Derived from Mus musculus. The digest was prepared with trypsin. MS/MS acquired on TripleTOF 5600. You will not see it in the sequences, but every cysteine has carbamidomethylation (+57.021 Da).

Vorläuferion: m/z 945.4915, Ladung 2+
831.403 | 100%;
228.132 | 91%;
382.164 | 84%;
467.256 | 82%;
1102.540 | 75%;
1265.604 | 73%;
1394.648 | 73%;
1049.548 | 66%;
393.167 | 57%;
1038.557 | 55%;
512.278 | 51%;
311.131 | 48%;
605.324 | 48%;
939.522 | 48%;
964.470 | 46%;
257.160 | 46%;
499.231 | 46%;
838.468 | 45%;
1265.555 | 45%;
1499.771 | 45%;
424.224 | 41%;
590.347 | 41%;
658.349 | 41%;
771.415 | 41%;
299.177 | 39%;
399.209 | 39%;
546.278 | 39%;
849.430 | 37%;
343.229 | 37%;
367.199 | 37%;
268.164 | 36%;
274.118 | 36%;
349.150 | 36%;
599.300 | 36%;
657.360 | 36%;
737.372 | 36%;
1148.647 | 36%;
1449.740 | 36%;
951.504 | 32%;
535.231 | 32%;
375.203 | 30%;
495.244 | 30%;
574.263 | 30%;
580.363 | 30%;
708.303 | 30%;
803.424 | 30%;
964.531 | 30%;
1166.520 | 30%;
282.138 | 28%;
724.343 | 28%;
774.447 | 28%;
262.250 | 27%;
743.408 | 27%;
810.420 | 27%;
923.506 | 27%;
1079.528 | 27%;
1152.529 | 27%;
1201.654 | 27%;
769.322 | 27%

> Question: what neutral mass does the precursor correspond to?
Applying (m/z − 1.00728) × 2 yields 1888.968 Da.

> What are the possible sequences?
LNVGGALYYTTM[Oxidation]QTLTK
Match confidence: near certain, 99%

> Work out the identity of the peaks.
228.132: b2, 343.229: y3-H2O, 367.199: b4-NH3, 424.224: b5-NH3, 495.244: b6-NH3, 512.278: b6, 590.347: y5, 737.372: y6, 771.415: b8-NH3, 951.504: b9, 1102.540: y9, 1265.604: y10, 1449.740: y12, 1499.771: y14-CH4SO

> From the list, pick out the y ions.
y5, y6, y9, y10 and y12.

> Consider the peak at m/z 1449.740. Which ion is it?
Peak m/z 1449.740 -> y12: the last 12 residues (ALYYTTMQTLTK), charge 1+.

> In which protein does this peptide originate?
BTB/POZ domain-containing adapter for CUL3-mediated RhoA degradation protein 3 (Kctd10, Q922M3), residues 36 to 52.

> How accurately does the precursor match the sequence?
The error is +4.2 ppm, given a calculated m/z of 945.4875.